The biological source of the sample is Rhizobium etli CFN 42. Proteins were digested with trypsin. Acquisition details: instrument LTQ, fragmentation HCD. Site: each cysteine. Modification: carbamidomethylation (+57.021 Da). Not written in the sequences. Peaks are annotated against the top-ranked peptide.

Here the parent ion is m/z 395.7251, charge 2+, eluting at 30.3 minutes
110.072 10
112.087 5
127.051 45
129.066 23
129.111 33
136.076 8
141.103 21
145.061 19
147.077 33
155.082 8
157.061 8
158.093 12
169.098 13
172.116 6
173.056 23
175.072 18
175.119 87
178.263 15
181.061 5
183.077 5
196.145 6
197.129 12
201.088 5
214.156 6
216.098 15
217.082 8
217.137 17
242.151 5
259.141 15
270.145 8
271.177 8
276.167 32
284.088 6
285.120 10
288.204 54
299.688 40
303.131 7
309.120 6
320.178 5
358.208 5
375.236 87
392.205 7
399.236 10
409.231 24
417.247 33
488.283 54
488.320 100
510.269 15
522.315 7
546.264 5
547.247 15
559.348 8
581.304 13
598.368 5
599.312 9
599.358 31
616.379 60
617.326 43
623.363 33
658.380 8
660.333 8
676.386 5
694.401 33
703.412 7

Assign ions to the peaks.
175.119,y1
276.167,y2
375.236,y3
488.320,y4
616.379,y5
703.412,y6
175.072,b2
303.131,b3
158.093,y1-NH3
259.141,y2-NH3
358.208,y3-NH3
598.368,y5-H2O
599.358,y5-NH3
299.688,y5-H2O++
157.061,b2-H2O
285.120,b3-H2O
147.077,a2
214.156,int(QI-CO)
216.098,int(SQ)
242.151,int(QI)
112.087,R-NH3 immonium

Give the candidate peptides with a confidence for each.
SSQIVTR
Match probability: 0.99

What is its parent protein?
Hypothetical conserved protein (RHE_CH02340, Q2K7R6), residues 1539 to 1545.

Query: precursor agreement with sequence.
The error is +1.5 ppm relative to the theoretical m/z of 395.7245.

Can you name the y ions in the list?
y1, y2, y3, y4, y5 and y6.